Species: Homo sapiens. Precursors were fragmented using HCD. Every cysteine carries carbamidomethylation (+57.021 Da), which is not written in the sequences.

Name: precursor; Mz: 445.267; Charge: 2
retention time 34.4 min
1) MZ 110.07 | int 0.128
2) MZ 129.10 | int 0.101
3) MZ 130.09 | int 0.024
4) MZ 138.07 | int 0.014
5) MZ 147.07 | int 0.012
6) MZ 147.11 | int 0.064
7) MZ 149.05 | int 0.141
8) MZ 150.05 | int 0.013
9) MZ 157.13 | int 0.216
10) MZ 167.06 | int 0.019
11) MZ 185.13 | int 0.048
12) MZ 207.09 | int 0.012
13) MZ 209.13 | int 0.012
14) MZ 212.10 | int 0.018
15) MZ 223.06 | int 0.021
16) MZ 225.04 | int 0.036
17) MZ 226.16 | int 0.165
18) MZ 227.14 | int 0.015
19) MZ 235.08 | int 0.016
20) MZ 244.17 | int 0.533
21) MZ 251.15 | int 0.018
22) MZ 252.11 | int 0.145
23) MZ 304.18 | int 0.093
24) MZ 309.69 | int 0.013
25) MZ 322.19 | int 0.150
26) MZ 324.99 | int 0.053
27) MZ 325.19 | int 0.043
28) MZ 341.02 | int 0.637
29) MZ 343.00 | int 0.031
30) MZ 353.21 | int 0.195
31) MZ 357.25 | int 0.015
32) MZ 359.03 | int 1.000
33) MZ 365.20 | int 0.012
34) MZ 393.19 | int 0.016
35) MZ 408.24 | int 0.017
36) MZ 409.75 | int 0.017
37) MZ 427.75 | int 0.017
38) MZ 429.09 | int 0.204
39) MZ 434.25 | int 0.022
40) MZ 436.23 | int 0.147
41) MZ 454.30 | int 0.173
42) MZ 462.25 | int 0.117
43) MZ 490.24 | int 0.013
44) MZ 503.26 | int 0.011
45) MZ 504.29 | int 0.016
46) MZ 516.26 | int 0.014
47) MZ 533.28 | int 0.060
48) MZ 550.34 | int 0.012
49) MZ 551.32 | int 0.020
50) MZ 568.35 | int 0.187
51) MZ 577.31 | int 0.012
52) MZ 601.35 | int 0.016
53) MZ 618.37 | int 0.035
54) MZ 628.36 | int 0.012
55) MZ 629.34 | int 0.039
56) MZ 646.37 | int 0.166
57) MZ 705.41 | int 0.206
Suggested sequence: ALHNPLPK (almost certain, 99%)
Monoisotopic mass: 888.5181 Da; Source protein: TERF1-interacting nuclear factor 2 (TINF2, Q9BSI4); Observed mass: 888.519 Da; Residues the ladder does not order: none
Fragment annotation: 147.11 is y1 +K; 244.17 is y2 +P; 357.25 is y3 +L; 454.30 is y4 +P; 568.35 is y5 +N; 705.41 is y6 +H; 353.21 is y6^2; 409.75 is y7^2 +L; 185.13 is b2 +AL; 322.19 is b3 +H; 436.23 is b4 +N; 533.28 is b5 +P; 646.37 is b6 +L; 129.10 is y1-H2O; 130.09 is y1-NH3; 226.16 is y2-H2O; 227.14 is y2-NH3; 551.32 is y5-NH3; 304.18 is b3-H2O; 516.26 is b5-NH3; 628.36 is b6-H2O; 629.34 is b6-NH3; 157.13 is a2; 408.24 is a4; 618.37 is a6; 212.10 is int NP; 251.15 is int LH; 252.11 is int HN; 325.19 is int NPL; 365.20 is int LHN; 462.25 is int LHNP; 110.07 is Imm-H